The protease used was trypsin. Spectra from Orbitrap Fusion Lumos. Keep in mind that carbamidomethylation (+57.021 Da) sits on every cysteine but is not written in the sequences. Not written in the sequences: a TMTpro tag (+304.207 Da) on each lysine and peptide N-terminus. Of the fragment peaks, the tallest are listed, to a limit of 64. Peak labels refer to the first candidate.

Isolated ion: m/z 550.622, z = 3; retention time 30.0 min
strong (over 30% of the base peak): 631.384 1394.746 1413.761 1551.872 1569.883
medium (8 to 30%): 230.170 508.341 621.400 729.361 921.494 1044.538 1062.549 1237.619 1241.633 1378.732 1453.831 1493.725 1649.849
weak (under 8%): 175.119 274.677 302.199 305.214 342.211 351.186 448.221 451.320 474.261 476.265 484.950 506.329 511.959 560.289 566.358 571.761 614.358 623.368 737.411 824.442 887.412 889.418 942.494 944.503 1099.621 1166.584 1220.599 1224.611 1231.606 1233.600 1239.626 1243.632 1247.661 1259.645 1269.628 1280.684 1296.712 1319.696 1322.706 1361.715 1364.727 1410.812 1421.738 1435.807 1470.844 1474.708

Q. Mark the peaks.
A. 451.320 [y1]; 508.341 [y2]; 623.368 [y3]; 737.411 [y4]; 824.442 [y5]; 921.494 [y6]; 274.677 [b2++]; 729.361 [b3]; 571.761 [b7++]; 631.384 [b3-H3PO4]; 448.221 [b5-H2O++]; 1044.538 [b7-H3PO4]; 1649.849 [precursor]; 305.214 [intact tag]

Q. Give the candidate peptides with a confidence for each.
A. SRT(+79.97)PSNDGK [fairly high]

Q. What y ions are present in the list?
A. y1, y2, y3, y4, y5 and y6.